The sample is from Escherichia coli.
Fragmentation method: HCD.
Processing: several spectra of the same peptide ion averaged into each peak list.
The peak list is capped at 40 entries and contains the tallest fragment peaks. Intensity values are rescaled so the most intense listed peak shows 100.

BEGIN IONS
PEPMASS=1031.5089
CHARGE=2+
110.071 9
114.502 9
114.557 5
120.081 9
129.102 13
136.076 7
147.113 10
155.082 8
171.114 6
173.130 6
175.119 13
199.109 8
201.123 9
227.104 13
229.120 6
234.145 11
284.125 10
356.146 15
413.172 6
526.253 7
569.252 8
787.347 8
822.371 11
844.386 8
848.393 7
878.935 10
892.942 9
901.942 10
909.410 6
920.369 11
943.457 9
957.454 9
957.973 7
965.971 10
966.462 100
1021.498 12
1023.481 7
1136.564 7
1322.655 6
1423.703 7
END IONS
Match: LGPEEITADIPNVGEAALSK plus a potassium ion in place of a proton (+37.956 Da), site not determined, probability 90%
Protein match: DNA-directed RNA polymerase subunit beta (rpoB, P0A8V2) | Location: 845-864 | Taxon: Escherichia coli
Identified fragments: 147.113 y1, 234.145 y2, 1023.481 y10, 1322.655 y13, 1423.703 y14, 171.114 b2, 526.253 b5, 1136.564 b11, 129.102 y1-H2O, 909.410 y9-NH3, 965.971 y19-H2O²⁺, 966.462 y19-NH3²⁺, 1021.498 b10-H2O, 155.082 GP internal, 173.130 LS-CO internal, 199.109 PE-CO internal, 201.123 LS internal, 227.104 PE internal, 229.120 DI internal, 284.125 GPE internal, 356.146 PEE internal, 413.172 GPEE internal